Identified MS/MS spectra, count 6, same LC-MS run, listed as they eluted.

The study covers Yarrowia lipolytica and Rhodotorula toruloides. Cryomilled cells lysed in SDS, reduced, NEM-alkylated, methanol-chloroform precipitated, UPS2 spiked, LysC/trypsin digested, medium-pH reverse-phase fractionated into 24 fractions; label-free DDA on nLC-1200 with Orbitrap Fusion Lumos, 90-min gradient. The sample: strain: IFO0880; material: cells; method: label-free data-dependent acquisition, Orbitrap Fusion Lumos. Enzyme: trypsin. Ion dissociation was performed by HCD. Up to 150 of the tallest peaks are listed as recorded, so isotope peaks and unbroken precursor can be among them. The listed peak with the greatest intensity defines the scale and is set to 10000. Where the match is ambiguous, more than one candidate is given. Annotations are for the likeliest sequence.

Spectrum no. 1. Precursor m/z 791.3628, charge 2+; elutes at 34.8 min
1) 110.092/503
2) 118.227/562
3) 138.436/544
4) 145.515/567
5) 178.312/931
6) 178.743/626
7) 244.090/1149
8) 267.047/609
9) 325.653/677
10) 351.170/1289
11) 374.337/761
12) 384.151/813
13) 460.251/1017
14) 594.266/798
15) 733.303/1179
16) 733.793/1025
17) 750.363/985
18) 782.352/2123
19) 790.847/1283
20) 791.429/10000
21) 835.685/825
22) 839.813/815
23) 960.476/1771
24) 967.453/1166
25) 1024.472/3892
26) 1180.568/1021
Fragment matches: y3 +GM[Oxidation]K 351.170 | y8 967.453 | y9 +G 1024.472 | y11 +GV 1180.568 | y9-CH4SO 960.476 | b4-H2O 384.151 | precursor-H2O++ 782.352 | int(GEG) 244.090
Plausible peptides: {"QSGEGVGPQEYVGM[Oxidation]K": "very likely, 90%"}

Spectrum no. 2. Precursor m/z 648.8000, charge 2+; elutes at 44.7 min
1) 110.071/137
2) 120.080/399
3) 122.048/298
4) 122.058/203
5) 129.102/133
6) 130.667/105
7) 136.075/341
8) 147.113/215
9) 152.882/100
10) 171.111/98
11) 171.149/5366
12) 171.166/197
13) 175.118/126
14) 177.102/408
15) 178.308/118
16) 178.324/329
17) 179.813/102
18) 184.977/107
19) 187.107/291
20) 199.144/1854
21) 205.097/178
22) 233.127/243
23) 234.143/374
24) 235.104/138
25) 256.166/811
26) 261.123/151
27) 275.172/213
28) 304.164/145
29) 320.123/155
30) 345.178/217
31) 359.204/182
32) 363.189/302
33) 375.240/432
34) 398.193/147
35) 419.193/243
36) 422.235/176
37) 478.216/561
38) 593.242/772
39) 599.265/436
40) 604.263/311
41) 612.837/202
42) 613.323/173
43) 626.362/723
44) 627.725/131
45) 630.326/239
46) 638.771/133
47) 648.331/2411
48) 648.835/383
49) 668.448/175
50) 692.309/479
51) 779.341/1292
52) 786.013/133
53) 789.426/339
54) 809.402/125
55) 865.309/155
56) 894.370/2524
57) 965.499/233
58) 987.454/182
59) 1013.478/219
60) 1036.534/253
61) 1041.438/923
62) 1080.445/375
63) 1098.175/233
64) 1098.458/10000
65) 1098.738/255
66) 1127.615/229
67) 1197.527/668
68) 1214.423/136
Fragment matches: y1 +K 147.113 | y2 +S 234.143 | y3 +E 363.189 | y4 +D 478.216 | y5 +D 593.242 | y6 +V 692.309 | y7 +S 779.341 | y8 +D 894.370 | y9 +F 1041.438 | y10 +G 1098.458 | y11 +V 1197.527 | y11++ 599.265 | b2 +VV 199.144 | b3 +G 256.166 | y1-H2O 129.102 | y3-H2O 345.178 | y10-H2O 1080.445 | a2 171.149 | int(GF-CO) 177.102 | int(SV) 187.107 | int(GF) 205.097 | int(VGF) 304.164 | int(GFD) 320.123 | int(VGFD) 419.193 | immonium F 120.080
Plausible peptides: {"VVGFDSVDDESK": "near certain, 99%"}

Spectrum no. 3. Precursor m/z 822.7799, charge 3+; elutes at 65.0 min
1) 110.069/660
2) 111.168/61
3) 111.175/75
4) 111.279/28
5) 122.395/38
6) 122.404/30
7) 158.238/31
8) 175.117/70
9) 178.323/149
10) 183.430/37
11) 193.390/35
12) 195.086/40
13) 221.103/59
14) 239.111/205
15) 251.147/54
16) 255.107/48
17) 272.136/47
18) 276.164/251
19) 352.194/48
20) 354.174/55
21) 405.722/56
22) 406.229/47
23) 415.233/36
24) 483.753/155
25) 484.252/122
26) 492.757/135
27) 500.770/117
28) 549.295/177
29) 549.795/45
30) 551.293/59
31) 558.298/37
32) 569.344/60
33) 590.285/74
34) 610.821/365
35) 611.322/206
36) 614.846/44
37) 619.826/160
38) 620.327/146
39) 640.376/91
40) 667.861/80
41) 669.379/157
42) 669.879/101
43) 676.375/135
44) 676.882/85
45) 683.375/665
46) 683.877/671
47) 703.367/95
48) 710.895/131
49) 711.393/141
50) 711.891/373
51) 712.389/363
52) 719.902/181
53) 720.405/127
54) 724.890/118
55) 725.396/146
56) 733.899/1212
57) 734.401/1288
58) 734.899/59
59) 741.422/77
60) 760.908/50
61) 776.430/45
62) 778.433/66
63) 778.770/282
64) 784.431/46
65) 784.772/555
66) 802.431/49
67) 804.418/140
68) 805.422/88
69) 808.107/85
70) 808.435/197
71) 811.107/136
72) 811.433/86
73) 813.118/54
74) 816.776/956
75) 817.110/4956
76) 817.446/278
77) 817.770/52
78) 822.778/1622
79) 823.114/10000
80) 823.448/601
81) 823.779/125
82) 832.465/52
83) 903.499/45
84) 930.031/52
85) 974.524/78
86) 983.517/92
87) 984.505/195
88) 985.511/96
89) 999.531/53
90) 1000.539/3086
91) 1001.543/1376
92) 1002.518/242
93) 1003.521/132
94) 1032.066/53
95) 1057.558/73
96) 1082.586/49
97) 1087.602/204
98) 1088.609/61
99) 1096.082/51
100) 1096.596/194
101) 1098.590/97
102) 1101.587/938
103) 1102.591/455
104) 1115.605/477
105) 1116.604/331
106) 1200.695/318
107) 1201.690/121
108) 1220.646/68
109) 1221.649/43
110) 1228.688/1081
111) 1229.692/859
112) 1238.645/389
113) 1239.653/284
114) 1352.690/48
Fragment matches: y1 +R 175.117 | y2 +T 276.164 | y5 +ANE 590.285 | y6 +L 703.367 | y6++ 352.194 | y7 +T 804.418 | y8 +V 903.499 | y9 +P 1000.539 | y9++ 500.770 | y10 +T 1101.587 | y10++ 551.293 | y11 +H 1238.645 | y11++ 619.826 | y12++ +L 676.375 | y14++ +SL 776.430 | y22+++ 784.431 | b2 +DR 272.136 | b5 +VVV 569.344 | b6 +A 640.376 | b7 +T 741.422 | b10 +SSS 1002.518 | b11 +L 1115.605 | b11++ 558.298 | b12 +L 1228.688 | b12++ 614.846 | b13++ +H 683.375 | b14++ +T 733.899 | b21++ 1096.082 | y9-NH3 983.517 | y11-H2O 1220.646 | y11-H2O++ 610.821 | y12-NH3++ 667.861 | b2-NH3 255.107 | b3-NH3 354.174 | b8-H2O++ 405.722 | b10-H2O 984.505 | b10-H2O++ 492.757 | b11-NH3 1098.590 | b11-H2O++ 549.295 | b14-H2O++ 724.890 | b14-NH3++ 725.396 | b18-H2O++ 930.031 | a10 974.524 | a11 1087.602 | a12 1200.695 | precursor-H2O+++ 816.776 | precursor-NH3+++ 817.110 | precursor+++ 822.778 | int(HT-H2O) 221.103 | int(HT) 239.111 | int(LH) 251.147 | immonium H 110.069 | b11-H2O++ isotope 549.795 | y11-H2O++ isotope 611.322 | y11++ isotope 620.327 | y12++ isotope 676.882 | b13++ isotope 683.877 | b14++ isotope 734.401 | b14++ 2nd isotope 734.899 | y7 isotope 805.422 | precursor-NH3+++ isotope 817.446 | b10-H2O isotope 985.511 | y9 isotope 1001.543 | b10 isotope 1003.521 | a11 isotope 1088.609 | y10 isotope 1102.591 | b11 isotope 1116.604 | a12 isotope 1201.690 | y11-H2O isotope 1221.649 | b12 isotope 1229.692 | y11 isotope 1239.653
Plausible peptides: {"DRVVVATSSSLLHTPVTLANETR": "near certain, 99%"}

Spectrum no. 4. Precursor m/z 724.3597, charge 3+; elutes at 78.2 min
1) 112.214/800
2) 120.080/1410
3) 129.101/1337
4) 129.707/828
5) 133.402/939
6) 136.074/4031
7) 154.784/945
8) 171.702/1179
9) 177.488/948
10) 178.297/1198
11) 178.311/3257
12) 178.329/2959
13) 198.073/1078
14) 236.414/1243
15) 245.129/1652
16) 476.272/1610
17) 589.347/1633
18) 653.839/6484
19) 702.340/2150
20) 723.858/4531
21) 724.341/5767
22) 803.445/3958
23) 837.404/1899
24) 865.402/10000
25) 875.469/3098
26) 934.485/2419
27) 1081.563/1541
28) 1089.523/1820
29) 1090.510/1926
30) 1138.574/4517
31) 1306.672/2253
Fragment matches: y4 476.272 | y5 +I 589.347 | y7 +DV 803.445 | y8 +M 934.485 | y9 +F 1081.563 | y10 +G 1138.574 | y12 +PA 1306.672 | y12++ 653.839 | b6 702.340 | b7 +Y 865.402 | b10 +PAG 1090.510 | y1-H2O 129.101 | b2-NH3++ 120.080 | a7 837.404 | immonium Y 136.074
Plausible peptides: {"VRTDETYPAGFMDVISIEK": "very likely, 90%"}

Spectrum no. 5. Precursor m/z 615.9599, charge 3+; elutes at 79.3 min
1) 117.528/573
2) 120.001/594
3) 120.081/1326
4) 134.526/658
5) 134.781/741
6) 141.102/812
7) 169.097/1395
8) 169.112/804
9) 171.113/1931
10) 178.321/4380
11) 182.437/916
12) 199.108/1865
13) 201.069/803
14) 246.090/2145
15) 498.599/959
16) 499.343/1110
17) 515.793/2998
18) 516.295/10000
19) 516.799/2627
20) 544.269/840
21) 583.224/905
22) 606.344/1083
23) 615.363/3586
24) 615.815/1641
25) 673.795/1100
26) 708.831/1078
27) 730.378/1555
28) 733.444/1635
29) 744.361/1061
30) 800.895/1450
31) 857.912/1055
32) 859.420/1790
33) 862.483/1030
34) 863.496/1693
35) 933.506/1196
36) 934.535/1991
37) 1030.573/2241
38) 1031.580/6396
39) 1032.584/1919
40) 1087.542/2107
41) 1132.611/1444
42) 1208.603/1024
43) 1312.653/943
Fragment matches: y6 730.378 | y7 +E 859.420 | y9 +DL 1087.542 | y9++ 544.269 | y12++ +DDV 708.831 | y13++ +A 744.361 | y14++ +L 800.895 | y15++ +N 857.912 | b2 +MN 246.090 | immonium F 120.081
Plausible peptides: {"MNLADDVDLEEFVHAK": "very likely, 90%"}

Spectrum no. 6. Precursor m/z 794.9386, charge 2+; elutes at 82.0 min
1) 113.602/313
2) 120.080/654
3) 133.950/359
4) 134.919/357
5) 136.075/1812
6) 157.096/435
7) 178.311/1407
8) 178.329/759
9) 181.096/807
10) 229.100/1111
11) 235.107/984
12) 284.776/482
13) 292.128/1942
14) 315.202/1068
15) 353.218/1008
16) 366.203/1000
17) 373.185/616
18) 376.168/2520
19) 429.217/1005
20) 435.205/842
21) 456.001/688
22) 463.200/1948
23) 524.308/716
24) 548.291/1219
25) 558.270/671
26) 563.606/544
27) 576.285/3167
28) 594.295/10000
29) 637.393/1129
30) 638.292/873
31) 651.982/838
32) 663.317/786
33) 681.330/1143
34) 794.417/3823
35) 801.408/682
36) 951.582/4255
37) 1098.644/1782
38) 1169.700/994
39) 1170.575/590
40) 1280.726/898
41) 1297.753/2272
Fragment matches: y3 +PAK 315.202 | y9 951.582 | y10 +F 1098.644 | y11 +A 1169.700 | y12 +Q 1297.753 | b2 +YQ 292.128 | b5 +QAF 638.292 | y12-NH3 1280.726 | int(PALLE) 524.308 | int(PALLEI) 637.393 | immonium F 120.080 | immonium Y 136.075
Plausible peptides: {"YQQAFPALLEIPAK": "very likely, 90%"}